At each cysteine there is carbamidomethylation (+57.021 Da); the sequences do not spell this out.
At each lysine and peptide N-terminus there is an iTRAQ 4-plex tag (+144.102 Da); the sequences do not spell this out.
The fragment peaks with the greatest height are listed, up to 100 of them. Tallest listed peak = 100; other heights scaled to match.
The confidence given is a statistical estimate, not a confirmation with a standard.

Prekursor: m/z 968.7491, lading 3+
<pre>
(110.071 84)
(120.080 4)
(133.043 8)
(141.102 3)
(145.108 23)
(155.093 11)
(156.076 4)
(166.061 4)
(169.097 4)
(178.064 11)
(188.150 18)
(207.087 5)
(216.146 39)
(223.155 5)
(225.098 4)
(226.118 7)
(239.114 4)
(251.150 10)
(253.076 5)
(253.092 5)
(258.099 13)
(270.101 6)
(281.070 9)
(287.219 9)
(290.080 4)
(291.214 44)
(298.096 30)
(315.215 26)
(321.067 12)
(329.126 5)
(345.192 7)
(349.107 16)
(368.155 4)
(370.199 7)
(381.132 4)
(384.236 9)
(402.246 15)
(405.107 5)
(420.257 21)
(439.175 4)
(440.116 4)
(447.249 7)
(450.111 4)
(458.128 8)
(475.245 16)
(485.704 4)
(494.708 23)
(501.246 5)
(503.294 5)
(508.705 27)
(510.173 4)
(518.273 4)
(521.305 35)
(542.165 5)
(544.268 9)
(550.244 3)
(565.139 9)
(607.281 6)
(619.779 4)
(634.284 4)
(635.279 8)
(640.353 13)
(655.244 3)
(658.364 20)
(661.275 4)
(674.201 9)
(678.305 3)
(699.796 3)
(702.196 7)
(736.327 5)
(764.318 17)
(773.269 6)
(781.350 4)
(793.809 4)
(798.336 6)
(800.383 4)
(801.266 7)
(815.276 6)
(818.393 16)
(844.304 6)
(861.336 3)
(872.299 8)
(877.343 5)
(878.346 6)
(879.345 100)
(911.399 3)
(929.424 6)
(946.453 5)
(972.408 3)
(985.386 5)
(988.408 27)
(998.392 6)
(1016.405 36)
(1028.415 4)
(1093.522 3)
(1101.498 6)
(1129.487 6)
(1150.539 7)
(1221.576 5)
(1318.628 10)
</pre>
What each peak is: 291.21 is y1 +K, 420.26 is y2 +E, 521.31 is y3 +T, 658.36 is y4 +H, 818.39 is y5 +C, 946.45 is y6 +Q, 1093.52 is y7 +F, 1150.54 is y8 +G, 1221.58 is y9 +A, 1318.63 is y10 +P, 216.15 is b1 +A, 315.22 is b2 +V, 475.25 is b3 +C, 635.28 is b4 +C, 764.32 is b5 +E, 879.35 is b6 +D, 1016.41 is b7 +H, 508.71 is b7²⁺, 1129.49 is b8 +I, 793.81 is b11²⁺ +HCC, 402.25 is y2-H2O, 503.29 is y3-H2O, 640.35 is y4-H2O, 800.38 is y5-H2O, 929.42 is y6-NH3, 861.34 is b6-H2O, 998.39 is b7-H2O, 188.15 is a1, 287.22 is a2, 447.25 is a3, 607.28 is a4, 736.33 is a5, 988.41 is a7, 1101.50 is a8, 141.10 is internal PA-CO, 169.10 is internal PA, 223.16 is internal HI-CO, 225.10 is internal DH-CO, 226.12 is internal PAG, 239.11 is internal HT, 251.15 is internal HI, 253.09 is internal DH, 270.10 is internal HC-CO, 290.08 is internal CE, 298.10 is internal HC, 321.07 is internal CC, 329.13 is internal CPA, 368.16 is internal HTE, 405.11 is internal CED, 450.11 is internal CCE, 458.13 is internal HCC, 501.25 is internal PAGFQ, 542.17 is internal CEDH, 565.14 is internal CCED, 661.28 is internal PAGFQC, 110.07 is immonium H, 120.08 is immonium F, 133.04 is immonium C(cam), 145.11 is intact tag
Match: AVCCEDHIHCCPAGFQCHTEK - 0.99
PTMs: only the fixed ones; Calculated monoisotopic mass: 2903.2274 Da; Backbone bonds with an ion: 18 of 20; Protein: Progranulin (Grn, P28798); Position in protein: 310-330; Observed mass: 2903.225 Da; Order taken from the database: H9-C11

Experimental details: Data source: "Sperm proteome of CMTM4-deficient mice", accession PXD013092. The sample comes from Mus musculus. Experimental condition: material: sperm; itraq mix: Cmtm4 knockout and wild type. Cleaved with trypsin. The spectra were recorded on Q Exactive.